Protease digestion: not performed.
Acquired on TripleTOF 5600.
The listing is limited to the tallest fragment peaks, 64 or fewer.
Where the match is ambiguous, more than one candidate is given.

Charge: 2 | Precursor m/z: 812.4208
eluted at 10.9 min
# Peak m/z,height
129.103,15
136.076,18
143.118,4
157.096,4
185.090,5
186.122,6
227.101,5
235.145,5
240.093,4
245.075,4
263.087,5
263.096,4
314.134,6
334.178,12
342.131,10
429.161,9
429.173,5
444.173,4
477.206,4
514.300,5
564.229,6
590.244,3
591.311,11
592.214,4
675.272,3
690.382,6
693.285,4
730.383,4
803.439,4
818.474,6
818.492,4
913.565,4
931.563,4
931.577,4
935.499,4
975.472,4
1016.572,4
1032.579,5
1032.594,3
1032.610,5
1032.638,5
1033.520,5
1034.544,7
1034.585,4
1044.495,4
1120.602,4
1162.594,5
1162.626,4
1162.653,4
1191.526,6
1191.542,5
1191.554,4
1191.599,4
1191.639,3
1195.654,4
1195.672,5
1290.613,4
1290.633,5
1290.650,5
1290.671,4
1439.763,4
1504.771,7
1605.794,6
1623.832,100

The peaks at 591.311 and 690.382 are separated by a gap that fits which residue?
Gap 99.071: valine (V), residue mass 99.068.

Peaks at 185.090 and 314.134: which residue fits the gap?
The residue mass of glutamate (E) is 129.043, which matches the gap of 129.044.

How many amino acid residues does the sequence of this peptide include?
15 residues in total.

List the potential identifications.
SPEDYTLKVSQAGKT
How sure: 99%
Could also be: none in contention

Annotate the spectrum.
imm(Y)	136.076
a2	157.096
b2	185.090
b3	314.134
int(PED)	342.131
b4	429.161
a5	564.229
y6	591.311
b5	592.214
b6-H2O	675.272
y7	690.382
b6	693.285
y8	818.474
y9-H2O	913.565
y9	931.563
y10	1032.610
b9	1033.520
y11	1195.672
y13	1439.763
b14	1504.771
parent	1623.832